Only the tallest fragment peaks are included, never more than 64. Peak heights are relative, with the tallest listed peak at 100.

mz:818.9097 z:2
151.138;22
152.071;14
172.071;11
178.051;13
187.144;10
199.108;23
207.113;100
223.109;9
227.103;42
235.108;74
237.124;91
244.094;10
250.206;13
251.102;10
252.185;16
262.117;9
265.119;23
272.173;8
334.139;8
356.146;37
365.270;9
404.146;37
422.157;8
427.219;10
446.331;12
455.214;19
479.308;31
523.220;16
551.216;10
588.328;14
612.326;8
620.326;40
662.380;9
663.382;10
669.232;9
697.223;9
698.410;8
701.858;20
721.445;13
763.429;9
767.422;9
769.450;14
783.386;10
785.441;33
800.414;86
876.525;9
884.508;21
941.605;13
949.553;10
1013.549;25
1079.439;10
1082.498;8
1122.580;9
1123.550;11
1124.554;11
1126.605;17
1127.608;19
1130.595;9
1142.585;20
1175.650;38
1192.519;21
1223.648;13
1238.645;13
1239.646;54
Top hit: SFYPEEVSSM(+15.99)VLTK(+4.03) [near certain]
Modified residues: oxidation on M10 and a SILAC label on K14
Molecular formula: C73H109[2H]4N15O25S
Cleavages seen: 10 of 13
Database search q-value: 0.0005
Protein: Heat shock cognate 71 kDa protein (HSPA8, P11142)
Stretches of unproven order: S1-F2, S9-V11
What each peak is: 207.113 -> a2 | 235.108 -> b2 | 1239.646 -> y11 | 620.326 -> y11^2 | 1175.650 -> y11-CH4SO | 356.146 -> internal-PEE | 785.441 -> y7 | 1013.549 -> y9 | 151.138 -> y1 | 884.508 -> y8 | 1142.585 -> y10 | 701.858 -> y12^2 | 455.214 -> internal-PEEV | 252.185 -> y2 | 588.328 -> y11-CH4SO^2 | 721.445 -> y7-CH4SO | 446.331 -> y4-H2O | 949.553 -> y9-CH4SO | 365.270 -> y3 | 767.422 -> y7-H2O | 698.410 -> y6

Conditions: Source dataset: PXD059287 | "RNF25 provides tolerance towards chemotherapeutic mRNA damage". The biological material was derived from Homo sapiens. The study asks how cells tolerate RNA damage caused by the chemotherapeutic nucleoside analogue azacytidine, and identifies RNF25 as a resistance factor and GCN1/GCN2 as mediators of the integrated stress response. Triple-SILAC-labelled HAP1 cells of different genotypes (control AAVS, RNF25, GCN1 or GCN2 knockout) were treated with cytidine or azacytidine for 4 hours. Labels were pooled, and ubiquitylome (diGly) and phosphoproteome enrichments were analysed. Sample conditions: strain: HAP1; material: cells; dose: 5 µM; time: 4 hours; extract: diGly (ubiquitin remnant) peptide enrichment. The proteins underwent trypsin digestion. Instrument = Q Exactive Plus; fragmentation = HCD.